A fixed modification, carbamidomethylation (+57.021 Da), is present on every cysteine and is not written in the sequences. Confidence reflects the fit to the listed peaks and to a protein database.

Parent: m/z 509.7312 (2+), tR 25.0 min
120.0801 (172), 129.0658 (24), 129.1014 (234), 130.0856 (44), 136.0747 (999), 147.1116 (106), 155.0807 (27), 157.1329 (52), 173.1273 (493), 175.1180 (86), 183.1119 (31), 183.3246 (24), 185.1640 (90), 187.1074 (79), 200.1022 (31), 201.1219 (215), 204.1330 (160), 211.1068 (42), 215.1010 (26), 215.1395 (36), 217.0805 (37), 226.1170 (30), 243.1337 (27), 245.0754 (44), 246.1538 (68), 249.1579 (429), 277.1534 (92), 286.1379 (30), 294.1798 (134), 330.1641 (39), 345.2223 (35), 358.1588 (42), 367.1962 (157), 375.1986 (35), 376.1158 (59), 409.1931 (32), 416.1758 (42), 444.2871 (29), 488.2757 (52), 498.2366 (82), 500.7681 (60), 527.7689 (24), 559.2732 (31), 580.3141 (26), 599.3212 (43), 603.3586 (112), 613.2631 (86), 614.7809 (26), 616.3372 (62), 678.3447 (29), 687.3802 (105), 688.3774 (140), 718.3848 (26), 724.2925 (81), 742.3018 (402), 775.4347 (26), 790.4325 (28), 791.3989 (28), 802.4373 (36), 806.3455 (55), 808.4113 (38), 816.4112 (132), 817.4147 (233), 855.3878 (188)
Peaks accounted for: 129.10 is y1-H2O, 130.09 is y1-NH3, 136.07 is immonium Y, 147.11 is y1, 187.11 is y2-NH3, 204.13 is y2, 215.14 is int LE-CO, 217.08 is int ED-CO, 243.13 is int LE, 245.08 is int ED, 249.16 is a2, 277.15 is b2, 358.16 is int LED, 367.20 is y3, 376.12 is int EDM, 498.24 is y4, 613.26 is y5, 724.29 is y6-H2O, 742.30 is y6, 855.39 is y7
Match: YLEDMYGK (almost certain, 99%)
Share of listed intensity explained: 52% | Cleavages seen: 7 of 7 | Neutral mass: 1017.448 Da | Order not fixed by the main ion series: none

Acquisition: Proteolytic enzyme: trypsin. Fragmentation by HCD; spectra measured on Orbitrap Exploris 480.